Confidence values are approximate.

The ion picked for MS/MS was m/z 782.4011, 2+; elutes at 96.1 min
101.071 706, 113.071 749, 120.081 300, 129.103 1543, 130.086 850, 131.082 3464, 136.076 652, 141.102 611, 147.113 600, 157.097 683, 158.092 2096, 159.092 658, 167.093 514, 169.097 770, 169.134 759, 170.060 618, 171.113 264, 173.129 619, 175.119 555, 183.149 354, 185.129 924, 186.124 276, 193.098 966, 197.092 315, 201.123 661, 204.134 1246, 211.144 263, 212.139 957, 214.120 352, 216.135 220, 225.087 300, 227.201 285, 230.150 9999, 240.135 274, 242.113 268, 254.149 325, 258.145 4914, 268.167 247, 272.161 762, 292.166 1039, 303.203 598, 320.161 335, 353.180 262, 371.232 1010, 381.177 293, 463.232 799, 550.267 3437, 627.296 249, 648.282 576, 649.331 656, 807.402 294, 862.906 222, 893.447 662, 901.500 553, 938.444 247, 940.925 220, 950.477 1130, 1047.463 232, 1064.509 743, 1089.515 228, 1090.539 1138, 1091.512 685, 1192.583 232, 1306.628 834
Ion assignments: nothing assigned
Sequence: no reliable match
Observed mass: 1562.788 Da

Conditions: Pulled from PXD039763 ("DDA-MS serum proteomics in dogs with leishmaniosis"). The material is from Canis lupus familiaris. Sample conditions: material: serum; extract: SCX elution 100 mM NH4HCO3. The peptides result from digestion with trypsin. Mass spectrometer: Q Exactive.